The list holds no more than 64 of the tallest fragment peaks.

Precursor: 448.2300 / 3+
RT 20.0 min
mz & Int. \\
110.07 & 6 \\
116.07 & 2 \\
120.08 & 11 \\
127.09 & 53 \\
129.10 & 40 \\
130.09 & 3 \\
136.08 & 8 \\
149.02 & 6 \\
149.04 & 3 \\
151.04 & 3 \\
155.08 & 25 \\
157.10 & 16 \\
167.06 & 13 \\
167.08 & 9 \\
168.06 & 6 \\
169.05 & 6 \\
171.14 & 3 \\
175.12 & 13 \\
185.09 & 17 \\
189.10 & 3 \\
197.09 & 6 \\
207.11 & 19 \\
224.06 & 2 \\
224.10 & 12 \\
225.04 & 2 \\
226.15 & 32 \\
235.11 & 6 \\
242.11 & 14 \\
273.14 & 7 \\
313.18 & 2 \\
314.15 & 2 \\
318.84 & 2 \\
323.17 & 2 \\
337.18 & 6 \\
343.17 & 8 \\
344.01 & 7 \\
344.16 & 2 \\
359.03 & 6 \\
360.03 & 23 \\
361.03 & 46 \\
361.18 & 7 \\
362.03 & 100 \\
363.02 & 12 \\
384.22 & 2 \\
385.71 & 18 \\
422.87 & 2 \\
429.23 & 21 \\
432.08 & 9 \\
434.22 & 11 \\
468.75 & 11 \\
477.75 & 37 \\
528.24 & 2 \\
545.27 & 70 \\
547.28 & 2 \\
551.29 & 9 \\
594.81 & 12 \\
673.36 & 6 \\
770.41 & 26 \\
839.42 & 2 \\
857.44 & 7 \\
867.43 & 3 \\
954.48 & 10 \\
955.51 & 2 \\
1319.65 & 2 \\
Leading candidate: GPSFPSPKPGSER
Confidence: firm
Alternatives: none
Molecular formula: C59H91N17O19 | Calculated mass: 1341.6677 Da | Precursor error: +0.3 ppm | Bonds covered: 8 of 12 | Organism: Homo sapiens | Neutral mass: 1341.668 Da | Order taken from the database: G1-P2, P9-E12
Peak labels:
545.27 → y5
127.09 → a2
477.75 → y9++
226.15 → internal-PK
770.41 → y7
155.08 → b2
429.23 → y8++
207.11 → internal-SF-CO
385.71 → y7++
185.09 → internal-PS
157.10 → internal-PS-CO
242.11 → b3
175.12 → y1
224.10 → b3-H2O
594.81 → y11++
120.08 → Imm-F
468.75 → y9-H2O++
551.29 → y10++
167.08 → internal-PS-H2O
273.14 → y5++
857.44 → y8
673.36 → y6
235.11 → internal-SF
337.18 → y6++
313.18 → internal-SPK
528.24 → y5-NH3

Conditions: Species: Homo sapiens. Sample conditions: material: urine; clinical group: healthy; extract: protein fraction (ultrafiltration retentate, digested); fraction: fraction 6; method: LC-MS/MS, Q Exactive. The data were collected using HCD fragmentation.